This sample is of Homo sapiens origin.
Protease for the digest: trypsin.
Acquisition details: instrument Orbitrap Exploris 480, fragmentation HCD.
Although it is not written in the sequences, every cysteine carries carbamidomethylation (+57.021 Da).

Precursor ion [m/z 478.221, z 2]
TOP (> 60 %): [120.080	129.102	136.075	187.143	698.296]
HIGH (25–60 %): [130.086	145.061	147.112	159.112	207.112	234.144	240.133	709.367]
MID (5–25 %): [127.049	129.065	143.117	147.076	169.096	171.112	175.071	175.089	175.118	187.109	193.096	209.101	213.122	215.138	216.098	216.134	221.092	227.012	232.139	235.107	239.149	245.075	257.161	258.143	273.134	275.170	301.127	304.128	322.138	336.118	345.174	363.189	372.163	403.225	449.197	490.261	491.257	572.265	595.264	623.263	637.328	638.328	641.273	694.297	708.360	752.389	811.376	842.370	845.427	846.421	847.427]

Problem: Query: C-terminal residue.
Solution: Lysine, written K.

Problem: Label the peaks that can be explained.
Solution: 147.112 -> y1 | 234.144 -> y2 | 363.189 -> y3 | 641.273 -> y5 | 698.296 -> y6 | 811.376 -> y7 | 145.061 -> b1 | 258.143 -> b2 | 129.102 -> y1-H2O | 130.086 -> y1-NH3 | 216.134 -> y2-H2O | 345.174 -> y3-H2O | 623.263 -> y5-H2O | 240.133 -> b2-H2O | 336.118 -> int(GYD) | 136.075 -> imm(Y)

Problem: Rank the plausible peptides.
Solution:
- (+43.01)-TLGYDESK	fairly confident, 90%

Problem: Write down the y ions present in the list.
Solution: y1, y2, y3, y5, y6 and y7.

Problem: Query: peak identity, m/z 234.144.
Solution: Assignment for m/z 234.144: y2, i.e. the last 2 residues (SK), charge 1+.

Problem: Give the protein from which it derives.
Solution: Espin (ESPN, B1AK53), residues 829 to 836.